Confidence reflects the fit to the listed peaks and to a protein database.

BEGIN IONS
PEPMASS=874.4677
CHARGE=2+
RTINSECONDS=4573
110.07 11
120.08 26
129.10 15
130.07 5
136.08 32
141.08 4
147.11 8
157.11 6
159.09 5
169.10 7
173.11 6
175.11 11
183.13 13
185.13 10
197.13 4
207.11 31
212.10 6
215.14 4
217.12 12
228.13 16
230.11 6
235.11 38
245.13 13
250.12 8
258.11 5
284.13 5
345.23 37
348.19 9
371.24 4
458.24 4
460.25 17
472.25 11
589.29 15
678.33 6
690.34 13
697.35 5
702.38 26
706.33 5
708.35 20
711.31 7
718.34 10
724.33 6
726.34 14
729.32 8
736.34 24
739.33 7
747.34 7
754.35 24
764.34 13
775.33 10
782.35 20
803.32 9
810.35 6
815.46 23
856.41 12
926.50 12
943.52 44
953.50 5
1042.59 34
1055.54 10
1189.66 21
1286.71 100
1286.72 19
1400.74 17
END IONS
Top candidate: AYLNPFVQIIEN[Deamidated]GLR, probability 99%
Modifications: deamidation on N12
Theoretical neutral mass: 1746.9305 Da
Error: -5.5 ppm
Matched intensity: 56%
Backbone bonds with an ion: 11 of 14
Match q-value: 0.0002
Precursor neutral mass: 1746.921 Da
Order taken from the database: A1-Y2, G13-R15
Marked peaks: immonium F = 120.08, immonium Y = 136.08, a2 = 207.11, internal NP = 212.10, internal LN = 228.13, b2 = 235.11, internal PF = 245.13, y3 = 345.23, b3 = 348.19, y4 = 460.25, internal LNPF = 472.25, y5 = 589.29, y6 = 702.38, y7 = 815.46, y8-NH3 = 926.50, y8 = 943.52, y9 = 1042.59, y10 = 1189.66, y11 = 1286.71, y12 = 1400.74

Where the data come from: The proteins had been digested by trypsin.